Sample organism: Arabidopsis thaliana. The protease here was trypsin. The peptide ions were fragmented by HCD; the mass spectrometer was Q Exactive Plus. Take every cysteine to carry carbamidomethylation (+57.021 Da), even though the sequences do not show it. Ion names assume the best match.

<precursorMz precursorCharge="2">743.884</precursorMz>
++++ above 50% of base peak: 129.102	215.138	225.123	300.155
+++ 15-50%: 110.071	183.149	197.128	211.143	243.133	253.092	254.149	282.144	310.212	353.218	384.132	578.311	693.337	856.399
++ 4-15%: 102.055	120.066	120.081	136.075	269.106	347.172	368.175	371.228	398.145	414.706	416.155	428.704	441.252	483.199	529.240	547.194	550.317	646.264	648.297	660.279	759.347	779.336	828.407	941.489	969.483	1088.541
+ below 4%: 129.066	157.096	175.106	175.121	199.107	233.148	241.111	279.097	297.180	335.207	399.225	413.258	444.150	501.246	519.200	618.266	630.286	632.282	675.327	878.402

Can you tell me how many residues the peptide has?
It contains 13 residues.

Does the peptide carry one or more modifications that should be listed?
No, none to report.

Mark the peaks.
120.066 = y1 +T | 233.148 = y2 +L | 648.297 = y5 +HDY | 779.336 = y6 +M | 878.402 = y7 +V | 1088.541 = y9 +PI | 243.133 = b2 +EL | 300.155 = b3 +G | 399.225 = b4 +V | 630.286 = y5-H2O | 225.123 = b2-H2O | 282.144 = b3-H2O | 102.055 = a1 | 215.138 = a2 | 371.228 = a4 | 254.149 = internal GVP | 310.212 = internal VPI | 368.175 = internal VMH | 384.132 = internal MHD | 416.155 = internal HDY | 441.252 = internal PIVM | 483.199 = internal VMHD | 529.240 = internal HDYL | 547.194 = internal MHDY | 578.311 = internal PIVMH | 693.337 = internal PIVMHD | 110.071 = imm(H) | 136.075 = imm(Y)

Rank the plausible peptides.
ELGVPIVMHDYLT
Certainty: very high